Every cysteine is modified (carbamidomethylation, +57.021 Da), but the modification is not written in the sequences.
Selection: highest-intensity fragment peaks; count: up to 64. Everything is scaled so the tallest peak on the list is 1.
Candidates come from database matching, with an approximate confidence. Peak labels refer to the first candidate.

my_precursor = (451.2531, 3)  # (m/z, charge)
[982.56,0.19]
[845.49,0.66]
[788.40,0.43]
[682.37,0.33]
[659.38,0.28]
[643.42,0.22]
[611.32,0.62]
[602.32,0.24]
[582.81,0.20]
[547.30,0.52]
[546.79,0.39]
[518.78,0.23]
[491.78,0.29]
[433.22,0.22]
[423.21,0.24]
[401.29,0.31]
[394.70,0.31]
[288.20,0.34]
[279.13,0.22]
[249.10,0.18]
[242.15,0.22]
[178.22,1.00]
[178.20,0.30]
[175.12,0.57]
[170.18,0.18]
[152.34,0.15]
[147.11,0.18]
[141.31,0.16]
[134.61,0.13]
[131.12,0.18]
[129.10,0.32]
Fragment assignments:
| m/z | ion |
|---|---|
| 175.12 | y1 |
| 242.15 | b2 |
| 288.20 | y2 |
| 401.29 | y3 |
| 491.78 | y7²⁺ |
| 546.79 | y8-H2O²⁺ |
| 547.30 | y8-NH3²⁺ |
| 611.32 | y9-NH3²⁺ |
| 643.42 | y4 |
| 845.49 | y6 |
| 982.56 | y7 |
What it could be: {"LQQHSDK[+114.0429]IIR": "99%"}
Calculated mass: 1350.7368 Da
Intensity explained: 44%
Backbone bonds with an ion: 7 of 9
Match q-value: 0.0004
Protein: Dual specificity protein kinase TTK (TTK, P33981)
Location: 578-587
Order not fixed by the main ion series: L1-Q2, S5-D6

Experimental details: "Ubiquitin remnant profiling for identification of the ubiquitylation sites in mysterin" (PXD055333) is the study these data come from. Sample origin: Homo sapiens. Recorded for this sample: strain: HEK293T; material: cells; genotype: mysterin RING finger mutant (H4014N) overexpression; extract: K-ε-GG ubiquitin remnant peptide enrichment. The peptides result from digestion with trypsin. Acquisition: HCD on Orbitrap Fusion Lumos.